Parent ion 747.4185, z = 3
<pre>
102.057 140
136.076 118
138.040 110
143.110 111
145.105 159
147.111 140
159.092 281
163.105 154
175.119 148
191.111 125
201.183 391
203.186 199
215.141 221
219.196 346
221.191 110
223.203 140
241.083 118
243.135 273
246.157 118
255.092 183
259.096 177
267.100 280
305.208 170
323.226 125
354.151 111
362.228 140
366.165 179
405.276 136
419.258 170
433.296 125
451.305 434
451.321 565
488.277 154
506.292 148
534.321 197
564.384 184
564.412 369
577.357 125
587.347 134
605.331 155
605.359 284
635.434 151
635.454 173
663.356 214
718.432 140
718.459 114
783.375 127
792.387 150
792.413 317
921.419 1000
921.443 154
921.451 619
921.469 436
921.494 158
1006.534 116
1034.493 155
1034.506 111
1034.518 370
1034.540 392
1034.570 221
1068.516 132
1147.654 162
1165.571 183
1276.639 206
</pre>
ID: [+304.2054]-GATEEEILELESALK[+304.2054] (confidence 0.99)
PTMs: an iTRAQ 8-plex tag on the N-terminus and an iTRAQ 8-plex tag on K15
Elemental formula: C84[13C]14H166N22[15N]2O34
Error: -3.2 ppm
Backbone bonds with an ion: 10 of 14
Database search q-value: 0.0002
Precursor neutral mass: 2239.234 Da
Residues the ladder does not order: A2-T3, L8-E9, L10-S12
Explained peaks: 362.228 b1 | 405.276 a2 | 451.321 y1 | 534.321 b3 | 564.412 y2 | 635.434 y3 | 663.356 b4 | 792.413 b5 | 921.443 b6 | 1006.534 a7 | 1034.540 b7 | 1276.639 b9

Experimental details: Sample: Arachis hypogaea. Experimental condition: run type: fraction series; material: shell; extract: high-pH reversed-phase peptide fraction; itraq channels: mixed treatment conditions. The proteins were cleaved with trypsin. Instrument = TripleTOF 5600.